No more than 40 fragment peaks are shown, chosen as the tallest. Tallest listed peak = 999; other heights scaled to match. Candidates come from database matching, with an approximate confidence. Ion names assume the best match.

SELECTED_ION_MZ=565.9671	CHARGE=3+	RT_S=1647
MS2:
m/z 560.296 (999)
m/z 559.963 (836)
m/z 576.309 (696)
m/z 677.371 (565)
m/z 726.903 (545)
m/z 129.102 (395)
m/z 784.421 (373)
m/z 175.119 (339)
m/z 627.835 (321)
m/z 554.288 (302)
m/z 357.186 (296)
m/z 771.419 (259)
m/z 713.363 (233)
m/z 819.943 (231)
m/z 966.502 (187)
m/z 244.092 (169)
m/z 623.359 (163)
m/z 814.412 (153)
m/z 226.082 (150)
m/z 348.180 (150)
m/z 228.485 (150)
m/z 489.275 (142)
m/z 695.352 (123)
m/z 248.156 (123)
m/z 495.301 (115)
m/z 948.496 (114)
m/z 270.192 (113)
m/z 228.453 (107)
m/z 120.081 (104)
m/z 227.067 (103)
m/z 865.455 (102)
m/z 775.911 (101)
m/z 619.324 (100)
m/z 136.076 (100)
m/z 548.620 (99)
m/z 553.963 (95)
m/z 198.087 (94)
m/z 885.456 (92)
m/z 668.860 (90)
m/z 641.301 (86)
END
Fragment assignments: y1 (175.119), y4 (489.275), y5 (576.309), y6 (713.363), y6++ (357.186), y7 (814.412), y8 (885.456), y11++ (627.835), y12++ (677.371), y13++ (726.903), y14++ (784.421), b2 (244.092), y2-H2O (270.192), y11-NH3++ (619.324), y12-NH3++ (668.860), y14-NH3++ (775.911), b2-H2O (226.082), b2-NH3 (227.067), b6-NH3 (695.352), b6-NH3++ (348.180), b8-NH3 (865.455), b9-NH3 (966.502), precursor-H2O+++ (559.963), precursor-NH3+++ (560.296)
Likeliest peptide: QDVVNRVATHSSNIR (0.99)
Modified residues: none
Molecular formula: C69H118N26O24
Monoisotopic mass: 1694.8812 Da
Matched intensity: 73%
Backbone bonds with an ion: 10 of 14
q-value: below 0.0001
Protein: MAP7 domain-containing protein 3 (MAP7D3, Q8IWC1)

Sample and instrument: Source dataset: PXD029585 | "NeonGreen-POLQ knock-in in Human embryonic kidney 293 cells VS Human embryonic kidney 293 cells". Origin (species): Homo sapiens. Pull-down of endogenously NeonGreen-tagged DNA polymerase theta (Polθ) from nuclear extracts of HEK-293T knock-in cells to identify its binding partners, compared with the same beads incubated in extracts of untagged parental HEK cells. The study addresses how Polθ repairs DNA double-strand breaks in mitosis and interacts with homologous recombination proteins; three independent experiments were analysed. Proteins were digested with trypsin. MS/MS on Orbitrap Exploris 480, fragmentation by HCD.